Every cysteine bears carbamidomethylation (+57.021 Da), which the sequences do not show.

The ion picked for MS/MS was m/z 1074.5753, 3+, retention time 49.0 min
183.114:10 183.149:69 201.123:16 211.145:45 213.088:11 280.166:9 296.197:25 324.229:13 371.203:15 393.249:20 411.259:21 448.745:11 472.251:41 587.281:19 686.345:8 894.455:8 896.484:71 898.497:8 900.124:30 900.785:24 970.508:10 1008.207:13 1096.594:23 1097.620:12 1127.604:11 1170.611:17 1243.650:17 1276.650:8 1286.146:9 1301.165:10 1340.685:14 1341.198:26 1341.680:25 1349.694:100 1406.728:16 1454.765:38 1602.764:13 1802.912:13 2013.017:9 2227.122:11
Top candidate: ISLPLPN[Deamidated]FSSLNLRETNLDSLPLVDTHSK (0.45) or ISLPLPNFSSLNLRETN[Deamidated]LDSLPLVDTHSK (0.25) or ISLPLPNFSSLN[Deamidated]LRETNLDSLPLVDTHSK (0.15)
The doubt is over which residue is modified.
Protein match: Vimentin (VIM, P08670)
Position in protein: 411-439
Fragment matches (first sequence): 1349.694 is y24++, 896.484 is y8, 183.149 is internal LP-CO, 211.145 is internal LP, 472.251 is y4, 1454.765 is y26++, 296.197 is b3-H2O, 1096.594 is y10, 411.259 is b4, 393.249 is b4-H2O, 587.281 is y5, 1243.650 is y22++, 201.123 is b2, 371.203 is y3, 1340.685 is y24-H2O++, 324.229 is internal LPL, 448.745 is y8++, 213.088 is internal PN[Deamidated], 1301.165 is y23++, 970.508 is b9, 183.114 is b2-H2O, 686.345 is y6

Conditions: The material is from Homo sapiens. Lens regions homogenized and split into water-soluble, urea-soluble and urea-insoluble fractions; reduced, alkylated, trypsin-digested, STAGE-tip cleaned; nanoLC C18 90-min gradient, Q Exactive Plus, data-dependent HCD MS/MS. Conditions of this sample: material: lens fiber cells; extract: urea-insoluble fraction. Digested with trypsin. Ion dissociation was performed by HCD.